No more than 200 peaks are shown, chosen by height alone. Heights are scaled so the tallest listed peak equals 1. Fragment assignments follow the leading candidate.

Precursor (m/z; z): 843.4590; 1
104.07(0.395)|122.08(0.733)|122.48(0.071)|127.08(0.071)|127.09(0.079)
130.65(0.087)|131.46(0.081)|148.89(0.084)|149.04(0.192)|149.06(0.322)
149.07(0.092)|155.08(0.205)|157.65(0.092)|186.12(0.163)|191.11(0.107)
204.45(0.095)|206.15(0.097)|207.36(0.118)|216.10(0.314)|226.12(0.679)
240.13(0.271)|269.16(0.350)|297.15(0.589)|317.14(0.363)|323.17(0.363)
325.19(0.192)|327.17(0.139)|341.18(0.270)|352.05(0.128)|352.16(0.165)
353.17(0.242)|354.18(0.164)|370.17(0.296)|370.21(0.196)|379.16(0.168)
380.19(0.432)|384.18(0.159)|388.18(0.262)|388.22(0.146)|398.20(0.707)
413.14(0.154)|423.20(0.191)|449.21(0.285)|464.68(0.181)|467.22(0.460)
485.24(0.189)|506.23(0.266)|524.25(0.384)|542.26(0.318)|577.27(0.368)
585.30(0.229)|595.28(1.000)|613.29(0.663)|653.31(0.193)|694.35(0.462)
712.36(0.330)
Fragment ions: 155.08 is b2+ +GP, 226.12 is b3+ +A, 297.15 is b4+ +A, 398.20 is b5+ +T, 485.24 is b6+ +S, 542.26 is b7+ +G, 613.29 is b8+ +A, 712.36 is b9+ +V, 380.19 is b5-H2O+, 467.22 is b6-H2O+, 524.25 is b7-H2O+, 595.28 is b8-H2O+, 694.35 is b9-H2O+, 127.09 is a2+, 269.16 is a4+, 370.21 is a5+, 585.30 is a8+, 216.10 is internal-SGA, 240.13 is internal-PAA, 317.14 is internal-ATSG, 341.18 is internal-PAAT
Likeliest peptide: GPAATSGAVL
Match confidence: high, 99%
Modified residues: none; Share of listed intensity explained: 55%; Bond coverage: 8 of 9; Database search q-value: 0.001; Protein: 26S proteasome non-ATPase regulatory subunit 8 (PSMD8, P48556); Taxon: Homo sapiens; Precursor neutral mass: 842.452 Da; Residues whose order the peaks leave open: G1-P2

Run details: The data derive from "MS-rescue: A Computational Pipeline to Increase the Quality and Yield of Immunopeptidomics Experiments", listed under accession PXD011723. The sample under study is from Homo sapiens. Detergent lysis, W6/32 anti-HLA class I immunoprecipitation, acid elution, reversed-phase prefractionation pooled into two fractions (odd/even), nano-UPLC-MS/MS on Orbitrap Fusion Lumos, unspecific cleavage, label-free. Conditions of this sample: strain: Jurkat; material: cells; health: T-cell acute lymphoblastic leukemia; treatment: lysis with Triton X-100; dose: 0.113% (w/v); detergent concentration: high relative to critical micelle concentration; extract: HLA class I immunoprecipitation (W6/32); fraction: pooled even fractions. Digestion protocol: none (no protease). These spectra were measured on Orbitrap Fusion Lumos.